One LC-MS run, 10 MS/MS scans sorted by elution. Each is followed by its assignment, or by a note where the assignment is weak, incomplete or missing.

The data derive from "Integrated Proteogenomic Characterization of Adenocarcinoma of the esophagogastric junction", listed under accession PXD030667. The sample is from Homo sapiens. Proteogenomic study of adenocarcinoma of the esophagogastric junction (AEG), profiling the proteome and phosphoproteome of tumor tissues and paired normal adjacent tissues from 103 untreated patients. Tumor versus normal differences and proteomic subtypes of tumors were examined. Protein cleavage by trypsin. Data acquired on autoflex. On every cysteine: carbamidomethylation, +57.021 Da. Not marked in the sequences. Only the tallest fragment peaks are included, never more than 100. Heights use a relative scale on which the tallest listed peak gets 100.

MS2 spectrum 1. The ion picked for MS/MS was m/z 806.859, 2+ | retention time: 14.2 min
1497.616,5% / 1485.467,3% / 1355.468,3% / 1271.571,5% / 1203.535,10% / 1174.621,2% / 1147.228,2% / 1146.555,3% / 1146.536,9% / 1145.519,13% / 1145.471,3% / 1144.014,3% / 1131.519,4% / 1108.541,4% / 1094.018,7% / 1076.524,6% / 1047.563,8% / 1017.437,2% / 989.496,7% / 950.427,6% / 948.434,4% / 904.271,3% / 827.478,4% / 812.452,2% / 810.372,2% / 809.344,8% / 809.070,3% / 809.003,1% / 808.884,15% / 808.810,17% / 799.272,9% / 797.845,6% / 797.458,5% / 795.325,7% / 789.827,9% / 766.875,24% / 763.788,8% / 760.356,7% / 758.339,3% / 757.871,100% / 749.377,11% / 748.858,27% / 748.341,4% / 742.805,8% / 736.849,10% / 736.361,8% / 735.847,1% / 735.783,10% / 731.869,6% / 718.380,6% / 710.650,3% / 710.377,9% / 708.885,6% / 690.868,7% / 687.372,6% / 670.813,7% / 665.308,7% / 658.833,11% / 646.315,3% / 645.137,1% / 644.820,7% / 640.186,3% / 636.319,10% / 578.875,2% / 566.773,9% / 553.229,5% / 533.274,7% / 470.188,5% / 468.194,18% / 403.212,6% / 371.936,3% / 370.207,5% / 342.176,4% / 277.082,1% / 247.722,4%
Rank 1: KGTT(ph)PPRSPEAS(ph)PK, moderate, 65% / KGT(ph)TPPRSPEAS(ph)PK, very weak, 20%
Too few site-determining ions to place the modification firmly.
Marked peaks for the leading candidate: 757.871 precursor-H3PO4²⁺, 468.194 b4, 1145.519 y10, 742.805 y13²⁺, 1047.563 y10-H3PO4, 665.308 y12-H3PO4²⁺, 795.325 y7, 797.845 precursor-H2O²⁺, 370.207 b4-H3PO4, 1271.571 b12-H3PO4, 1131.519 b10

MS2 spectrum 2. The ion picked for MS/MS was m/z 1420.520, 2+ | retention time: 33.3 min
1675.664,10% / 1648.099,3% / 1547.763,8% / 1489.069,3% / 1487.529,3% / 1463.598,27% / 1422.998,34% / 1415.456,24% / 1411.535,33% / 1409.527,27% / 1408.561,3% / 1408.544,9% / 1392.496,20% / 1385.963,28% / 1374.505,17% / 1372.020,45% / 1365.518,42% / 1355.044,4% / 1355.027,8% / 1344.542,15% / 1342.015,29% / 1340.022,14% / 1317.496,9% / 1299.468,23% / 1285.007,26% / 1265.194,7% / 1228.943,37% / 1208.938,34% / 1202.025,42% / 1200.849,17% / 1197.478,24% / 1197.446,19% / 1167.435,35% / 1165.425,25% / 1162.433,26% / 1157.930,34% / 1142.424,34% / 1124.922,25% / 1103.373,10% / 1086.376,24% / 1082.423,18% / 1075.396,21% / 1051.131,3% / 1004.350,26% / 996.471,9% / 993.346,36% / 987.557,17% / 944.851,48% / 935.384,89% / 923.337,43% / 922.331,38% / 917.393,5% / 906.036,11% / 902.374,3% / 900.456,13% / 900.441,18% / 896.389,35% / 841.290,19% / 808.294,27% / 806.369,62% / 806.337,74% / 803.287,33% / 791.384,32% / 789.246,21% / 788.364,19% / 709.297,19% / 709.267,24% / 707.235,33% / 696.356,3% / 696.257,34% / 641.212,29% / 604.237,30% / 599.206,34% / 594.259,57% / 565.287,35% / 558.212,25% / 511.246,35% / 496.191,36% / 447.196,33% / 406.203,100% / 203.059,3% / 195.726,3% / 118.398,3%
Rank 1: QNSTPESDY(ph)DNTPNDM(ox)EPDGMGSSR, very weak, 30% / QNST(ph)PESDYDNTPNDM(ox)EPDGMGSSR, very weak, 30% / QNS(ph)TPESDYDNTPNDM(ox)EPDGMGSSR, very weak, 15% / QNSTPESDYDNT(ph)PNDM(ox)EPDGMGSSR, very weak, 10%
Too few site-determining ions to place the modification firmly.
Marked peaks for the leading candidate: 406.203 y4, 935.384 y9, 806.337 y8, 594.259 y6, 696.257 y13-NH3²⁺, 1415.456 b12-NH3, 1299.468 y23²⁺, 1197.446 y11, 709.297 y7, 1082.423 y10, 1344.542 y13-CH4SO, 1408.544 y13

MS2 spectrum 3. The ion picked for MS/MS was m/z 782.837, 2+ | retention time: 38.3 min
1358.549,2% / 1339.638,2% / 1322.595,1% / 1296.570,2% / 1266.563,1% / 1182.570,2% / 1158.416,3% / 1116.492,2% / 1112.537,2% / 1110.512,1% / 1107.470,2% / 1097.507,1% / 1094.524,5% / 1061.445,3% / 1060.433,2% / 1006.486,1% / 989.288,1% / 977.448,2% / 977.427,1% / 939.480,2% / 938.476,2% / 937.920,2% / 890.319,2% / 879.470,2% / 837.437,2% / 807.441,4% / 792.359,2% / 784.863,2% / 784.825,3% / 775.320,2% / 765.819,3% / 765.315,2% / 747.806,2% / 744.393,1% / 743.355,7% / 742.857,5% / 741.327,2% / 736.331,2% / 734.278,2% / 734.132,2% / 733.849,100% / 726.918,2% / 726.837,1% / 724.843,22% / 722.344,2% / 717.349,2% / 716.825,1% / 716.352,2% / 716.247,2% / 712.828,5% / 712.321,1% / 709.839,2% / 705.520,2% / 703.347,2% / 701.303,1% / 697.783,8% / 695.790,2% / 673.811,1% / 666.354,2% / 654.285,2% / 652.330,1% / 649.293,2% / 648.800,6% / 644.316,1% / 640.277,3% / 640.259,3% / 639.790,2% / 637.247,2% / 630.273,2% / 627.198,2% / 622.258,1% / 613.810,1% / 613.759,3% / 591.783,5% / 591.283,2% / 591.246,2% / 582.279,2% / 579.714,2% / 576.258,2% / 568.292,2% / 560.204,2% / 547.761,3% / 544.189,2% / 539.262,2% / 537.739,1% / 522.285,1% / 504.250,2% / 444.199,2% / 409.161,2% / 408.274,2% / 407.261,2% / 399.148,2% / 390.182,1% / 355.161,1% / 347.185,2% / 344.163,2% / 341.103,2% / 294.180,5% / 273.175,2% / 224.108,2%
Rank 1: AVDSSS(ph)MREDLFK, weak, 55% / AVDS(ph)SSMREDLFK, weak, 40%
Too few site-determining ions to place the modification firmly.
Marked peaks for the leading candidate: 733.849 precursor-H3PO4²⁺, 697.783 y11²⁺, 648.800 y11-H3PO4²⁺, 294.180 y2, 1094.524 y9-H3PO4, 807.441 y6, 547.761 y9-H3PO4²⁺, 640.277 y10²⁺, 1158.416 b10, 591.283 y10-H3PO4²⁺, 939.480 y7+i, 504.250 y8-H3PO4²⁺, 1296.570 y11-H3PO4, 627.198 b6, 938.476 y7, 407.261 y3, 1060.433 b10-H3PO4, 579.714 b10²⁺, 355.161 b4-H2O, 522.285 y4

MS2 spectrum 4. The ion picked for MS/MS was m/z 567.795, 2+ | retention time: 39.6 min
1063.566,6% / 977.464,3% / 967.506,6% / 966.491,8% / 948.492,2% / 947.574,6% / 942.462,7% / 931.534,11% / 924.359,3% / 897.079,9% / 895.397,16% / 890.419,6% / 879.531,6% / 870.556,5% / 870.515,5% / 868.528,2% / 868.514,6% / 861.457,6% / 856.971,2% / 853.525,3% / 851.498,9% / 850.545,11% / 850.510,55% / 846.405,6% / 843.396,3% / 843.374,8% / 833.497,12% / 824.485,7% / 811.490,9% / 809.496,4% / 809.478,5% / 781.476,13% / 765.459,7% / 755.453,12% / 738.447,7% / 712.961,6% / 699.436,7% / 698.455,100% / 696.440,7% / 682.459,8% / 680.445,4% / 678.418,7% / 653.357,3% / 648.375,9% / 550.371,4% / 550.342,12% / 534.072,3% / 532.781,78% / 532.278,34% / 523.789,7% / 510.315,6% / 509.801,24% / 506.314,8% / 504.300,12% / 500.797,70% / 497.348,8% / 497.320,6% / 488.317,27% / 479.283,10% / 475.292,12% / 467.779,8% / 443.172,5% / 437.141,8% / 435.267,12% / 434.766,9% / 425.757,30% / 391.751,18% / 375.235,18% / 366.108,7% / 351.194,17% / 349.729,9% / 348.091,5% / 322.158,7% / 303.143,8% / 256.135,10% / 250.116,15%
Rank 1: APST(ph)PLLTVR, moderate, 75% / APS(ph)TPLLTVR, very weak, 20%
Too few site-determining ions to place the modification firmly.
Marked peaks for the leading candidate: 698.455 y6, 532.278 y9²⁺, 488.317 y4, 375.235 y3, 349.729 y6²⁺, 434.766 y8-H3PO4²⁺, 966.491 y8, 437.141 b4, 942.462 b9-H2O, 861.457 y7-H2O, 1063.566 y9, 680.445 y6-H2O, 843.396 b8-H2O, 948.492 y8-H2O, 868.528 y8-H3PO4

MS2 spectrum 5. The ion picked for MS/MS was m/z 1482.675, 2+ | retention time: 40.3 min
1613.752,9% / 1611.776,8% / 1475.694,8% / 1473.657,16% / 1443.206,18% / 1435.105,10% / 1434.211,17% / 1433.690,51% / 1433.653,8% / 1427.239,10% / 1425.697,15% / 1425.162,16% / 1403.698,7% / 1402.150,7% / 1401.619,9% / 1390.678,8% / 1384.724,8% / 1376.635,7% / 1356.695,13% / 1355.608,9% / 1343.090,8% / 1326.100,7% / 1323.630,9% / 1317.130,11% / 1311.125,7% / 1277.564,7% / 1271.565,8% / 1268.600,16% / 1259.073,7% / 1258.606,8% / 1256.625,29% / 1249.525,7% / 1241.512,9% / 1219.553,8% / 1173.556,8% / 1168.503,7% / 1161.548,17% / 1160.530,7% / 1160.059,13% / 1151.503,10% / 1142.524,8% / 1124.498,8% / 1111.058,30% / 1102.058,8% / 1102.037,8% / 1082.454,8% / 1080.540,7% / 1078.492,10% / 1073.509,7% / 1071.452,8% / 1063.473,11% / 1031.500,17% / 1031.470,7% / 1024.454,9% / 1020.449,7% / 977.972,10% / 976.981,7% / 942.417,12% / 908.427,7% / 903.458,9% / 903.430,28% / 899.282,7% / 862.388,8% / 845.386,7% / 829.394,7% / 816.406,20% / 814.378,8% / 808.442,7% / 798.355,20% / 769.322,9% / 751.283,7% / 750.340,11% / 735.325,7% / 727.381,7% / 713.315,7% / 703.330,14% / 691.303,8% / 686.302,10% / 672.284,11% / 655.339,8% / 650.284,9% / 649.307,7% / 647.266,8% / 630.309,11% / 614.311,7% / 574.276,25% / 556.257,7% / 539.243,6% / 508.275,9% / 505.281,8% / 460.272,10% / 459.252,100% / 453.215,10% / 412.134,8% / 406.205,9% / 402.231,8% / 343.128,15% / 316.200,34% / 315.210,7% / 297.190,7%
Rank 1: SQVSEDGTLRS(ph)LEPEPQQSLEDGSPAK, moderate, 70% / S(ph)QVSEDGTLRSLEPEPQQSLEDGSPAK, very weak, 25%
Too few site-determining ions to place the modification firmly.
Marked peaks for the leading candidate: 459.252 y5, 1433.690 precursor-H3PO4²⁺, 1111.058 y21-H3PO4²⁺, 1256.625 y12, 903.430 y9, 574.276 y6, 816.406 y8, 1031.500 y10, 1473.657 precursor-H2O²⁺, 703.330 y7, 1160.059 y21²⁺, 686.302 y7-NH3, 1024.454 y18²⁺, 1142.524 b11-H3PO4, 1611.776 y15, 402.231 y4, 297.190 y3-H2O, 1073.509 b10, 1031.470 b18²⁺

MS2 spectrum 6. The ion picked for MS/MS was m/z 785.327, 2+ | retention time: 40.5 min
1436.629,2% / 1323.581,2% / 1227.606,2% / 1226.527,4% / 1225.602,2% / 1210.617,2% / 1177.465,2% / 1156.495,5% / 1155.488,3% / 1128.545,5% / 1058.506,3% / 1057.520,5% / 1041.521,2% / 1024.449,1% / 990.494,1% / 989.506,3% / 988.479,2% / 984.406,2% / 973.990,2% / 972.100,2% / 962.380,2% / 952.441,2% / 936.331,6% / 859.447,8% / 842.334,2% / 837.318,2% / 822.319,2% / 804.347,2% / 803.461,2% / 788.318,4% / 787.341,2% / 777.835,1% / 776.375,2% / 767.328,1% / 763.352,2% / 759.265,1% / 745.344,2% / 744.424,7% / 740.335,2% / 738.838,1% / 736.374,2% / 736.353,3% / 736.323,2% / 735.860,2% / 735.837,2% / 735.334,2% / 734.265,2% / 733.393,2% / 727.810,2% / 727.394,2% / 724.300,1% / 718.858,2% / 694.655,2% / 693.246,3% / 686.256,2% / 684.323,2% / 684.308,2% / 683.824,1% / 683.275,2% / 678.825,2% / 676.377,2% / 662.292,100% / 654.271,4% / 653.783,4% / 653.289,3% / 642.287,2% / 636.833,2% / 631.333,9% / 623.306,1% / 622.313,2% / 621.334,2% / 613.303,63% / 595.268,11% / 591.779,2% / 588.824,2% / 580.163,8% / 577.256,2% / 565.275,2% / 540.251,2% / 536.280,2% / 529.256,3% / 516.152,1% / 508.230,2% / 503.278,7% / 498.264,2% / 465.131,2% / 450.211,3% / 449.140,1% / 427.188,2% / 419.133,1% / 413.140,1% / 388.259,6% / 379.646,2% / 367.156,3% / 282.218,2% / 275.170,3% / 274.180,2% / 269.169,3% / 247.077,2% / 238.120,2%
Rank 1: DMPAS(ph)EDLQDLQK, very strong, 99%
Elemental formula: C61H101N16O28PS
Calculated monoisotopic mass: 1568.6430 Da
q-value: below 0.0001
Marked peaks: 662.292 y11²⁺, 613.303 y11-H3PO4²⁺, 631.333 y5, 859.447 y7, 580.163 internal PAS(ph)ED, 744.424 y6, 503.278 y4, 388.259 y3, 1128.545 y10-H3PO4, 1057.520 y9-H3PO4, 653.783 y11-NH3²⁺, 1226.527 y10, 1155.488 y9, 693.246 internal PAS(ph)EDL, 736.353 precursor-H3PO4²⁺, 275.170 y2, 529.256 y9-H3PO4²⁺, 653.289 y11-H2O²⁺, 1323.581 y11, 247.077 b2, 727.810 y12²⁺, 678.825 y12-H3PO4²⁺, 1436.629 y12-H2O, 1225.602 y11-H3PO4, 988.479 y8, 727.394 y6-NH3

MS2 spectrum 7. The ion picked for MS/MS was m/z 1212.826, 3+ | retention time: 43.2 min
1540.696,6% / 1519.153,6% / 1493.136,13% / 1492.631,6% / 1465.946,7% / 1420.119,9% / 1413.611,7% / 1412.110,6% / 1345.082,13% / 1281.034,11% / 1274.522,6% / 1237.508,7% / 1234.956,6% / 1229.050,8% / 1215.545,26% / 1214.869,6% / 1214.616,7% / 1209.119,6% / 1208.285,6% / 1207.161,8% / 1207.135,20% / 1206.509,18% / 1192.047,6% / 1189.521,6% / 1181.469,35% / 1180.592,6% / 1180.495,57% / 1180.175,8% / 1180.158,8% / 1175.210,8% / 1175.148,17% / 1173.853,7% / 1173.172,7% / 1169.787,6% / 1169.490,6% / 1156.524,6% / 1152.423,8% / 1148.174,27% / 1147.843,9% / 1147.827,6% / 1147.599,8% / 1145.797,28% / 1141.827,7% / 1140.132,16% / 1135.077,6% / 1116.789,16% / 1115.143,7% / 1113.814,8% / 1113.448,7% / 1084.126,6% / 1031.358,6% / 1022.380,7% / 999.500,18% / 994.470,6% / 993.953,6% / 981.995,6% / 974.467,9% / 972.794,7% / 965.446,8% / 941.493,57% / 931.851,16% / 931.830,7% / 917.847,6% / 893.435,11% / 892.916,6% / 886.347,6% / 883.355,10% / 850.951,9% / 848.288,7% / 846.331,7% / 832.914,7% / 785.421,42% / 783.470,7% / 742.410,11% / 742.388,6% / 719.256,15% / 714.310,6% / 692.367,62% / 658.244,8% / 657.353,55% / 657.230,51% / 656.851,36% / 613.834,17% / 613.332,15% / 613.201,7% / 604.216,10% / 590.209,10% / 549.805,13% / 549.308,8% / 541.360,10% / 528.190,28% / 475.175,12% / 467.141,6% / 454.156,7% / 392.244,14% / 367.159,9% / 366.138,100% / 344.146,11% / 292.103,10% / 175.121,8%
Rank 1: DSSGQEDETQS(ph)S(ph)NDDPSQSVASQDAQEIIRPR, weak, 40% / DSSGQEDET(ph)QS(ph)SNDDPSQSVASQDAQEIIRPR, very weak, 25% / DSSGQEDET(ph)QSS(ph)NDDPSQSVASQDAQEIIRPR, very weak, 20%
Too few site-determining ions to place the modification firmly.
Marked peaks for the leading candidate: 692.367 y12²⁺, 941.493 y17²⁺, 657.353 y11²⁺+i, 785.421 y14²⁺, 656.851 y11²⁺, 613.834 y10²⁺+i, 719.256 b7, 613.332 y10²⁺, 392.244 y6²⁺, 475.175 b5, 604.216 b6, 541.360 y4, 1207.161 precursor-NH3³⁺, 1180.158 precursor-H3PO4³⁺, 549.308 y9²⁺, 175.121 y1, 848.288 b8, 783.470 y6

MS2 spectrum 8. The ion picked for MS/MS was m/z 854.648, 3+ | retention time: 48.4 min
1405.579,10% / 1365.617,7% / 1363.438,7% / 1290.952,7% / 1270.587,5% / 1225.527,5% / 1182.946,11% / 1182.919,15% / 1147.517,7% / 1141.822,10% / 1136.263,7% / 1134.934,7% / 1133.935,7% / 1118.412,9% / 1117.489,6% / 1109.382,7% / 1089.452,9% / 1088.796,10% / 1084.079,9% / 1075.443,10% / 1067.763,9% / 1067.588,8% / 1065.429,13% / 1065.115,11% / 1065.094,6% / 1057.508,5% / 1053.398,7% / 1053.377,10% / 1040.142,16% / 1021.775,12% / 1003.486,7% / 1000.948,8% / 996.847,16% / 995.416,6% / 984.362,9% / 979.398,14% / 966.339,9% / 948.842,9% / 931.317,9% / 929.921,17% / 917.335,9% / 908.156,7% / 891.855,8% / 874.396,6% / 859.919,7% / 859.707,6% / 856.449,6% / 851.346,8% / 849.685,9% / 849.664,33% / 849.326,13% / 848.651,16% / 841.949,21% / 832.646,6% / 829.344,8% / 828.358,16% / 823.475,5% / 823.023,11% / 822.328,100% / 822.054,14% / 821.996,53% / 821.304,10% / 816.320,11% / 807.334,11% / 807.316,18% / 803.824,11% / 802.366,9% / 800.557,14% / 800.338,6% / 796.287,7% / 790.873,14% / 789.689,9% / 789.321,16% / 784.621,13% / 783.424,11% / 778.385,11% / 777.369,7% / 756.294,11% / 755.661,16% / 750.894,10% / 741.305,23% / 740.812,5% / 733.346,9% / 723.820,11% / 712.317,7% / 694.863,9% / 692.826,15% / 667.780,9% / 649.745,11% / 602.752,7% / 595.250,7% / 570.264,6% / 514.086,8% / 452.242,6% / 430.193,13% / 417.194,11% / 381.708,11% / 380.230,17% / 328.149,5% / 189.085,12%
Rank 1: TPEELDDS(ph)DFETEDFDVRS(ph)R, moderate, 75% / TPEELDDS(ph)DFET(ph)EDFDVRSR, very weak, 5%
Too few site-determining ions to place the modification firmly.
Marked peaks for the leading candidate: 822.328 precursor-H3PO4³⁺+i, 821.996 precursor-H3PO4³⁺, 848.651 precursor-H2O³⁺, 996.847 y15²⁺, 789.321 y12-H2O²⁺, 430.193 y6²⁺, 984.362 b9-H3PO4, 1109.382 y17-NH3²⁺, 1053.398 y16²⁺, 712.317 y5, 602.752 y9²⁺, 800.338 b7, 328.149 b3, 740.812 y11²⁺

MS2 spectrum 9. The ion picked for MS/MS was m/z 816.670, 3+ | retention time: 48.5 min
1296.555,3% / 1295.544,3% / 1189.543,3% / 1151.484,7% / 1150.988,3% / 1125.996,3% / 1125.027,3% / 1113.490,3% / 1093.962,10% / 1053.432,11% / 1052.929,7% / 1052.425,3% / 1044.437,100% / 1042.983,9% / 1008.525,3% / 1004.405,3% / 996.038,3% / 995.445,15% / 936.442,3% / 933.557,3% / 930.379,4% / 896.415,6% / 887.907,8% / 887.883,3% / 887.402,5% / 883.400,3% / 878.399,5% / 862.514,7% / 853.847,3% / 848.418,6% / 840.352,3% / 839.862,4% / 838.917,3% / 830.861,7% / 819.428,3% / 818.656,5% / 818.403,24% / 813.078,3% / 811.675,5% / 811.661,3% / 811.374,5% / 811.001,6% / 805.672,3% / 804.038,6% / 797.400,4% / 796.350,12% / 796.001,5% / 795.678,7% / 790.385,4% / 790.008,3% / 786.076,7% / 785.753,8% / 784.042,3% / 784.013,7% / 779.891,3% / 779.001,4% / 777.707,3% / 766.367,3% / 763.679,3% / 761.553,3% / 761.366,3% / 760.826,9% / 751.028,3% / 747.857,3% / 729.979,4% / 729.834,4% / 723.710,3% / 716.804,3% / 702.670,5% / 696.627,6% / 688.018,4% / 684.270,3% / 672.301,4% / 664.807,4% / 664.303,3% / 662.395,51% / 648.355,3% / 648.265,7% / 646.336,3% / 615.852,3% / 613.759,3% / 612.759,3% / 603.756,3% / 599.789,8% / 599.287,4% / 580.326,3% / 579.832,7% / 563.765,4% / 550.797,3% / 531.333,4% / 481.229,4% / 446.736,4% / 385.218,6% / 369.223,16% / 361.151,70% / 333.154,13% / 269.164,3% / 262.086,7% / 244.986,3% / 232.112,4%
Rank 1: M(ox)NVPETMNEVLDMS(ph)DDEVRK, strong, 85%
Elemental formula: C95H159N26O41PS3
Calculated monoisotopic mass: 2447.0056 Da
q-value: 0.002
Marked peaks: 1044.437 y17²⁺, 361.151 b3, 995.445 y17-H3PO4²⁺, 333.154 a3, 1093.962 y18²⁺, 1151.484 y19²⁺+i, 262.086 b2, 784.013 precursor-H3PO4³⁺, 385.218 internal EVR, 811.001 precursor-NH3³⁺, 696.627 y17³⁺, 481.229 y8-H3PO4²⁺, 531.333 y4, 1150.988 y19²⁺, 1189.543 y10-H3PO4, 761.366 y6, 766.367 y13-H3PO4²⁺

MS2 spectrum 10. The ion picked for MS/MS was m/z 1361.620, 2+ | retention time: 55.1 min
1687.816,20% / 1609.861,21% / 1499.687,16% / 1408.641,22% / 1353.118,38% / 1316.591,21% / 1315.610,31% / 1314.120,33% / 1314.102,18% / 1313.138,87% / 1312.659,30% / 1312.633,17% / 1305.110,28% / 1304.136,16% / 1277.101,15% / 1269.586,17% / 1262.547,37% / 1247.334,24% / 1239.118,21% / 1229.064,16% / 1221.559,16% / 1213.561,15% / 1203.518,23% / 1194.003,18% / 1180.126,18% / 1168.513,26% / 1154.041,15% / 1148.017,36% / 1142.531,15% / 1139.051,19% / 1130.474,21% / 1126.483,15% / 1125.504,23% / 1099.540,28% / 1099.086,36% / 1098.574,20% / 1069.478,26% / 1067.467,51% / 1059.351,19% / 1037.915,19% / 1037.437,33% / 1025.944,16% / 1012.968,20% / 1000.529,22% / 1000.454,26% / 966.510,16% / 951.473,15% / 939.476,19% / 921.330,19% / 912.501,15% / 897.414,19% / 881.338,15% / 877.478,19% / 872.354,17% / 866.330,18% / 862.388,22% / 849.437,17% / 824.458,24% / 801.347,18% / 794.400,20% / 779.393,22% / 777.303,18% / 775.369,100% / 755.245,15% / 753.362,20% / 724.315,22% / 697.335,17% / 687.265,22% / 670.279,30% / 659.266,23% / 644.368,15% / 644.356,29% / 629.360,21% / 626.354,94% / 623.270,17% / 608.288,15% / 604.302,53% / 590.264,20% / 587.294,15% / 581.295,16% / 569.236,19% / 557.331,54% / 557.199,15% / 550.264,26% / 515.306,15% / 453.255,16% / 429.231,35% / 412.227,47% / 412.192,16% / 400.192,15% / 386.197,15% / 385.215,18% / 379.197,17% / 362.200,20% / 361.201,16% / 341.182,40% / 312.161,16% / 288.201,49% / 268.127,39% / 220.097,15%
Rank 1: VVTEKS(ph)PTDWALFTYEGNSNDIR, weak, 55% / VVTEKSPT(ph)DWALFTYEGNSNDIR, weak, 40%
Too few site-determining ions to place the modification firmly.
Marked peaks for the leading candidate: 775.369 y7, 626.354 b6-H3PO4, 557.331 b5, 604.302 y5, 1067.467 y9, 288.201 y2, 1353.118 precursor-NH3²⁺, 1262.547 y21²⁺, 429.231 b4, 1037.437 b9, 1315.610 y11, 1168.513 y10, 824.458 b8-H3PO4, 1203.518 y20-NH3²⁺, 724.315 b6, 779.393 b14-H3PO4²⁺, 939.476 b9-H3PO4, 385.215 y3-H2O, 1312.633 precursor-H3PO4²⁺, 1499.687 y13, 386.197 y3-NH3, 1213.561 y21-H3PO4²⁺